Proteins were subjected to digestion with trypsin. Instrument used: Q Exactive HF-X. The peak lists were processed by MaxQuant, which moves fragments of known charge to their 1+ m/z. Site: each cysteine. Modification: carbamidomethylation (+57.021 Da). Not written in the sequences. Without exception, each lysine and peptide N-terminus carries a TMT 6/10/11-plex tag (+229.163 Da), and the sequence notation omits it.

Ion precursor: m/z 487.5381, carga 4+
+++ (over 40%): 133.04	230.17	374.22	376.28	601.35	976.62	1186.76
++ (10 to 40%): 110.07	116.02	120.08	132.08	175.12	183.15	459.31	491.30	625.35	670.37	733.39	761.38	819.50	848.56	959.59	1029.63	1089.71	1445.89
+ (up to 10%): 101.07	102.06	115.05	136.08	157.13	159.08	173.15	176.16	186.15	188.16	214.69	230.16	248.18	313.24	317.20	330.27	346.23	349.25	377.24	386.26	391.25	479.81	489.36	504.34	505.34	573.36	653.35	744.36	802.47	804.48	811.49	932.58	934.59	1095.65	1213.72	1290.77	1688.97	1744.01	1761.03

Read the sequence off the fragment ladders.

The precursor ion at m/z 487.5381 carries charge 4+, so its neutral mass is 1946.123 Da.

For the y series, read from the C-terminus and start from water plus a proton (19.018):
y1 376.28: +357.26 = K(+229.16)
y2 491.30: +115.02 = D
y3 848.56: +357.26 = K(+229.16)
y4 976.62: +128.06 = Q
y5 1089.71: +113.09 = L/I
y6 1186.76: +97.05 = P
Last y ion to whole peptide (MH+): 760.37 = an unassigned stretch

The b series goes from the N-terminus, and its starting value is a proton (1.007):
b1 317.20: +316.19 = S with the terminal +229.16
b2 374.22: +57.02 = G
b4 601.35: +227.13 = possibly A + R, or L/I + N, or Q + V (order not shown)
b5 761.38: +160.03 = C(+57.02)

Combined: SG<gap 227.13>CPLQKDK. These steps give only the mass of each gap. Any L could be I.

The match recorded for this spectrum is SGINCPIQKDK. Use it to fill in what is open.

IN weighs 227.127, for the gap of 227.13.
Calculated mass 1946.123 Da; observed 1946.123 Da.

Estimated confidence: 99%
Fragment annotation:
y1 +K 376.28
y2 +D 491.30
y3 +K 848.56
y4 +Q 976.62
y5 +I 1089.71
y6 +P 1186.76
b1 +S 317.20
b2 +G 374.22
b4 +IN 601.35
b5 +C 761.38
y4-NH3 959.59
y4-H2O(2+) 479.81
b5-NH3 744.36
a2 346.23
a3 459.31
a4 573.36
a5 733.39
int(PIQKD) 811.49
Imm-Q 101.07
Imm-C(cam) 133.04
whole tag 230.17